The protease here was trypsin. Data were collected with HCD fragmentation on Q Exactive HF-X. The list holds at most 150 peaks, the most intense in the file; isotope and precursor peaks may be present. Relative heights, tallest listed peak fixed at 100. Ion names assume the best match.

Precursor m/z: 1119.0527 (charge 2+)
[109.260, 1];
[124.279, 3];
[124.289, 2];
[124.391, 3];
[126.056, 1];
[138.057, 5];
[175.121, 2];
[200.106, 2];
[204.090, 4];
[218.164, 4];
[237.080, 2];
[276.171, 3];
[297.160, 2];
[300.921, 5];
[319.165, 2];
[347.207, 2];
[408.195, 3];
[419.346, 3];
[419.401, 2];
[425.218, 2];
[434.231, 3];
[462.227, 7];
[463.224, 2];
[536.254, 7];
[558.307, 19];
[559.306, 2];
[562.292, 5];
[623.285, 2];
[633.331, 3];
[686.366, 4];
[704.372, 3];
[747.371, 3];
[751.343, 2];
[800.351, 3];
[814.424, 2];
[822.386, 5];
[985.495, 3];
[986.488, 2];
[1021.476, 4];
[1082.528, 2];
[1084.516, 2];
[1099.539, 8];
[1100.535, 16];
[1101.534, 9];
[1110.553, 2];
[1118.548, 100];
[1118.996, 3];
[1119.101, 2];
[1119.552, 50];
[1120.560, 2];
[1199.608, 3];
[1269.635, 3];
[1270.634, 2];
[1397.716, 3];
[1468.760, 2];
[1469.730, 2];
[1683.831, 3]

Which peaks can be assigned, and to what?
y1 +R at 175.121, y2 +T at 276.171, y3 +A at 347.207, y5 +PN at 558.307, y6 +Q at 686.366, y7 +Q at 814.424, y9 +GN at 985.495, y10 +N at 1099.539, y12 +AV at 1269.635, y13 +Q at 1397.716, y14 +A at 1468.760, y16 +SQ at 1683.831, b4-18 at 408.195, b5-18 at 536.254, b6-18 at 623.285, b7-18 at 751.343, b8-18 at 822.386, b10-18 at 1021.476, int AQ at 200.106, int PAQ at 297.160, int PAQQ at 425.218, y5 13C at 559.306, y12 13C at 1270.634

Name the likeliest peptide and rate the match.
EPAQQSQAQAVNGNQQPNATR
How sure: very high

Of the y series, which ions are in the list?
y1, y2, y3, y5, y6, y7, y9, y10, y12, y13, y14 and y16.